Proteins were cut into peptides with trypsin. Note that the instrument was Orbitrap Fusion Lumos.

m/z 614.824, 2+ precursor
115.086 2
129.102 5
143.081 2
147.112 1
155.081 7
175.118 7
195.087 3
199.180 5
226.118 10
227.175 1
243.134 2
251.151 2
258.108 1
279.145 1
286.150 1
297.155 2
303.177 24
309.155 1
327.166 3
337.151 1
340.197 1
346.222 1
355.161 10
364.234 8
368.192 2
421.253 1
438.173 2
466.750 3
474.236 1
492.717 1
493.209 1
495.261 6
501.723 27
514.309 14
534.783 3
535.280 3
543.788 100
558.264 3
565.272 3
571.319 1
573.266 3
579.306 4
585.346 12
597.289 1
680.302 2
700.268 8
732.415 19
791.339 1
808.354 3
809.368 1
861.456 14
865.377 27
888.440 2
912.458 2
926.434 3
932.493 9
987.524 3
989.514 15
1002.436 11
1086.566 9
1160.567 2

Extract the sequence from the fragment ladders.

The uncharged mass of the precursor at m/z 614.824 (2+) is 1227.633 Da.

y ladder from the C-terminus, baseline water + proton = 19.018:
y1 175.118: +156.100 = R
y? 514.309: +339.191 = a stretch of undetermined residues
y? 585.346: +71.037 = A
y? 732.415: +147.069 = F
y? 861.456: +129.041 = E
y? 932.493: +71.037 = A
y? 989.514: +57.021 = G
y? 1086.566: +97.052 = P
Subtracting the last y ion from MH+: 142.07 = tentatively A + A

b series, read from the N-terminus, beginning at a proton (1.007):
b2 143.081: +142.074 = tentatively A + A
b4 297.155: +154.074 = a mass that would fit G + P
b5 368.192: +71.037 = A
b? 926.434: +558.242 = a stretch of undetermined residues
Mass difference, last b ion to MH+ minus H2O: 284.20 = a mass that would fit K + R

Across the two ladders, b 926.434 to the complement of y 514.309: 211.10 = a mass that would fit N + P
Across the two ladders, b 926.434 to the complement of y 175.118: 128.10 = K

Combined: [142.074]PGAEFA[211.10]KR. These steps give only the mass of each gap.

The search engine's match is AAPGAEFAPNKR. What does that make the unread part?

142.074 = AA (calculated 142.074)
211.10 = PN (calculated 211.096)
Total: 1227.636 Da calculated, 1227.633 Da from the precursor.

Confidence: very strong, 99%
Ion assignments: y1 (175.118), y4 (514.309), y5 (585.346), y6 (732.415), y7 (861.456), y8 (932.493), y8^2 (466.750), y9 (989.514), y9^2 (495.261), y10 (1086.566), y10^2 (543.788), y11^2 (579.306), b2 (143.081), b4 (297.155), b5 (368.192), b10 (926.434), y10-H2O^2 (534.783), b4-H2O (279.145), a2 (115.086), a5 (340.197), internal PG (155.081), internal APG (226.118), internal GAE (258.108), internal PGAE (355.161), internal PGAEFA (573.266), y10-H2O^2 isotope (535.280)